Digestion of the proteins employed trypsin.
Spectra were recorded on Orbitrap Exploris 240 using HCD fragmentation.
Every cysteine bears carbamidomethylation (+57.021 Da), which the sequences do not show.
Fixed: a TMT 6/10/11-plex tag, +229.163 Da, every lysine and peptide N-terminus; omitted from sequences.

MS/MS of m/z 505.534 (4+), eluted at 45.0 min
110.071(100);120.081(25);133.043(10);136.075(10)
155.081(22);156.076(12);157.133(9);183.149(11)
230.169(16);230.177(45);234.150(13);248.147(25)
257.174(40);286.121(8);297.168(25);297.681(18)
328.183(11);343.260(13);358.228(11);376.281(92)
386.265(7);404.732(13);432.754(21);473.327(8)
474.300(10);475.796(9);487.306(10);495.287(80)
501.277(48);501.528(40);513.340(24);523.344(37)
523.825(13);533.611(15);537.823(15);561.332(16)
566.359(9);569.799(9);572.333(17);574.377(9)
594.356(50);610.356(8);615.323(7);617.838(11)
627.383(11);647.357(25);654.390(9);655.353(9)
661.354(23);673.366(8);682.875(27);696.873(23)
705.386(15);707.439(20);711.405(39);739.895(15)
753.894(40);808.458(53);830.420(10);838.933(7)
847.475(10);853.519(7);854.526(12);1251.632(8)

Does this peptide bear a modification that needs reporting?
The answer is no.

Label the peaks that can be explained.
376.281 [y1 +K], 513.340 [y2 +H], 257.174 [y2^2+], 627.383 [y3 +N], 838.933 [y12^2+], 343.260 [b1 +L], 474.300 [b2 +M], 561.332 [b3 +S], 432.754 [b5^2+ +FR], 537.823 [b7^2+ +PI], 617.838 [b8^2+ +C], 661.354 [b9^2+ +S], 696.873 [b10^2+ +A], 753.894 [b11^2+ +N], 610.356 [y3-NH3], 569.799 [y8-NH3^2+], 647.357 [y9-H2O^2+], 830.420 [y12-NH3^2+], 847.475 [b5-NH3], 501.277 [p-NH3^4+], 110.071 [H immonium], 120.081 [F immonium], 133.043 [C(cam) immonium], 501.528 [p-NH3^4+ isotope]

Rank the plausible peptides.
LMSFRPICSANHK [high]

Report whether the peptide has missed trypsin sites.
No.

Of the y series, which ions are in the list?
y1, y2, y3 and y12.